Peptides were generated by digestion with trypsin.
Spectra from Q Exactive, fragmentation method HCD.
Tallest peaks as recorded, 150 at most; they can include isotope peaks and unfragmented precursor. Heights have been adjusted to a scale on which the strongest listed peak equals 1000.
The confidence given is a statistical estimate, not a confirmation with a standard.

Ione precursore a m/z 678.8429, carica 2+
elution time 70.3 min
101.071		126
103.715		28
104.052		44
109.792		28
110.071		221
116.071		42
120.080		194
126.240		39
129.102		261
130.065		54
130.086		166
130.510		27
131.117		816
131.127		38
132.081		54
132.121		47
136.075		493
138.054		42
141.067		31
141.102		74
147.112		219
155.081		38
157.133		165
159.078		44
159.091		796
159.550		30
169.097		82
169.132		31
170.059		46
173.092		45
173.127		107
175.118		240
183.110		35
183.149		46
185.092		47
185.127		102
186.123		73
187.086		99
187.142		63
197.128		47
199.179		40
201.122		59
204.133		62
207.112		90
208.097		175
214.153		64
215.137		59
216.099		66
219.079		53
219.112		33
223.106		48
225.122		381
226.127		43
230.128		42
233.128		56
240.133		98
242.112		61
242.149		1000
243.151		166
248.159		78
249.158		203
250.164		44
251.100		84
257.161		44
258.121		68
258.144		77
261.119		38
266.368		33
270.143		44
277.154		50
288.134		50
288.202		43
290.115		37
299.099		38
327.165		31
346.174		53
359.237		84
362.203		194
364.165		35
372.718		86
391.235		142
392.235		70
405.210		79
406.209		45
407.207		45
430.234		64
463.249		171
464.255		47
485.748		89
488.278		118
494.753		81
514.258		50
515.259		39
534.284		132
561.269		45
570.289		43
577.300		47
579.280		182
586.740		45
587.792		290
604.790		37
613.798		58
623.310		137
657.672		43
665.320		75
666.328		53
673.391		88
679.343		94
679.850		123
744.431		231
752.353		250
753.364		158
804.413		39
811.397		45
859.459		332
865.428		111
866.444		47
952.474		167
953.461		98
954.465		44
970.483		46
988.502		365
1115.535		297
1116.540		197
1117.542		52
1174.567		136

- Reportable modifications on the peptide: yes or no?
  None.

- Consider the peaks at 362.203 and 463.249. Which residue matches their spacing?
  Observed difference: 101.046. Matching residue: threonine (T). Residue mass: 101.048.

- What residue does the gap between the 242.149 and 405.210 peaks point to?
  The difference is 163.061, which corresponds to tyrosine (Y), residue mass 163.063.

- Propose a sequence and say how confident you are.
  * LQYSLSMATSQK [99%]

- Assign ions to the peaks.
  242.149 is b2 | 136.075 is imm Y | 225.122 is b2-NH3 | 1115.535 is y10 | 129.102 is y1-H2O | 752.353 is y7 | 147.112 is y1 | 1116.540 is y10 M+1 | 362.203 is y3 | 463.249 is y4 | 952.474 is y9 | 130.086 is y1-NH3 | 243.151 is b2 M+1 | 534.284 is y5 | 101.071 is imm Q | 865.428 is y8 | 405.210 is b3 | 258.144 is y2-NH3 | 665.320 is y6 | 214.153 is a2 | 666.328 is y6 M+1 | 1117.542 is y10 M+2 | 464.255 is y4 M+1 | 257.161 is y2-H2O | 104.052 is imm M | 226.127 is b2-NH3 M+1 | 290.115 is int. SMA

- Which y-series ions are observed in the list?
  y1, y3, y4, y5, y6, y7, y8, y9 and y10.

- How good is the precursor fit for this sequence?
  Theoretical m/z 678.8450; mass error -3.1 ppm.

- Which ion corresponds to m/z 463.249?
  m/z 463.249, ion y4, the last 4 residues (TSQK), charge 1+.

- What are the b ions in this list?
  b2 and b3.